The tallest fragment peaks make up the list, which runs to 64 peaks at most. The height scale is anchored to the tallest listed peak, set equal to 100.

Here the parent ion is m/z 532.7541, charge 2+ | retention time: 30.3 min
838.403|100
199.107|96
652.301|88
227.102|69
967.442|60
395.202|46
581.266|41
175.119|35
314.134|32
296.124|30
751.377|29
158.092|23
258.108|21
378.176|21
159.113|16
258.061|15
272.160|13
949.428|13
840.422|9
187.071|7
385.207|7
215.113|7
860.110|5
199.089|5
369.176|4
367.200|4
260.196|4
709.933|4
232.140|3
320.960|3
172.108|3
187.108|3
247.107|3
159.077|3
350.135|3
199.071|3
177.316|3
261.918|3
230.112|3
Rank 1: PESVAGEYGR (prob. 99%)
Mods: none
Chemical formula: C45H69N13O17
Protein match: Eukaryotic translation initiation factor 3 subunit L (EIF3L, Q9Y262)
Position in protein: 253-262
Taxon: Homo sapiens
Neutral mass: 1063.494 Da
Marked peaks: 158.092: y1-17, 159.077: int(GE-28), 159.113: int(SV-28), 175.119: y1, 187.071: int(GE), 187.108: int(SV), 199.107: a2, 215.113: y2-17, 227.102: b2, 232.140: y2, 258.108: int(AGE), 296.124: b3-18, 314.134: b3, 350.135: int(GEY), 378.176: y3-17, 395.202: y3, 581.266: y5, 652.301: y6, 751.377: y7, 838.403: y8, 949.428: y9-18, 967.442: y9

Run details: The analysed material came from Homo sapiens. Recorded for this sample: strain: HEK-293; material: cells; method: Q Exactive shotgun LC-MS/MS. The spectra were recorded with HCD fragmentation.